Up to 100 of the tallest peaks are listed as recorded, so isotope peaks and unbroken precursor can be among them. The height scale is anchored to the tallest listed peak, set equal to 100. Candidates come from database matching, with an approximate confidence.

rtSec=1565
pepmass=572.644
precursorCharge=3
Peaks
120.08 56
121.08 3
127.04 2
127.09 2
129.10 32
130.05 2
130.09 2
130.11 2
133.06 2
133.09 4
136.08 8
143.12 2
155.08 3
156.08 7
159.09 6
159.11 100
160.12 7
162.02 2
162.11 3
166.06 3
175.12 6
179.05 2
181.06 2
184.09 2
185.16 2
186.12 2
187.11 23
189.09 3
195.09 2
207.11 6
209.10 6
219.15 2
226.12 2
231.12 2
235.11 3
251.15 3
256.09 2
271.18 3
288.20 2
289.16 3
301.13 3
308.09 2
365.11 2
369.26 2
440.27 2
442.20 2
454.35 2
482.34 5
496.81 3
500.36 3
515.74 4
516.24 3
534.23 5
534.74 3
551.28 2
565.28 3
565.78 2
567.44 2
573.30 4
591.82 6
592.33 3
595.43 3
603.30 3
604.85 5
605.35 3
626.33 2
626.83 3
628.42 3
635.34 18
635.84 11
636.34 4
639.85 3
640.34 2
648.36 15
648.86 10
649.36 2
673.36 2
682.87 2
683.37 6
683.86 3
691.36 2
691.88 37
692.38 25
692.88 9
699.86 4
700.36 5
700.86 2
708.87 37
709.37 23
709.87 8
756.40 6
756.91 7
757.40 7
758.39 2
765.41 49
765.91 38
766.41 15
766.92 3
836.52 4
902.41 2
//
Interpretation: SVFSSSERAHQVLRI
Estimated confidence: 99%
Could also be: none in contention
Formula: C74H122N24O23; Matched intensity: 60%; Cleavages seen: 9 of 14; Source protein: Vitamin K-dependent protein C (PROC, P04070); Precursor neutral mass: 1714.910 Da; Stretches of unproven order: S1-V2, S6-E7, A9-H10, V12-L13, R14-I15
Peak assignments:
- immonium F, 120.08
- immonium F isotope, 121.08
- a_2, 159.11
- a_2 isotope, 160.12
- b_2, 187.11
- int(FS-CO), 207.11
- int(AH), 209.10
- int(FS), 235.11
- y_2-NH3, 271.18
- y_2, 288.20
- int(VLR), 369.26
- y_4-H2O, 482.34
- y_8^2+, 496.81
- y_4, 500.36
- y_10^2+, 604.85
- y_10^2+ isotope, 605.35
- y_5, 628.42
- y_11-NH3^2+, 639.85
- y_11^2+, 648.36
- y_11^2+ isotope, 648.86
- y_11^2+ 2nd isotope, 649.36
- y_12-H2O^2+, 682.87
- y_12-NH3^2+, 683.37
- y_12-NH3^2+ isotope, 683.86
- y_12^2+, 691.88
- y_12^2+ isotope, 692.38
- y_12^2+ 2nd isotope, 692.88
- y_13-H2O^2+, 756.40
- y_13-NH3^2+, 756.91
- y_13^2+, 765.41
- y_13^2+ isotope, 765.91
- y_13^2+ 2nd isotope, 766.41
- y_13^2+ 3rd isotope, 766.92
- y_7, 836.52

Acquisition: The sample was obtained from Homo sapiens. Experimental condition: material: urine; method: CE-MS/MS, Orbitrap Velos, positive mode, HCD. Protease: none.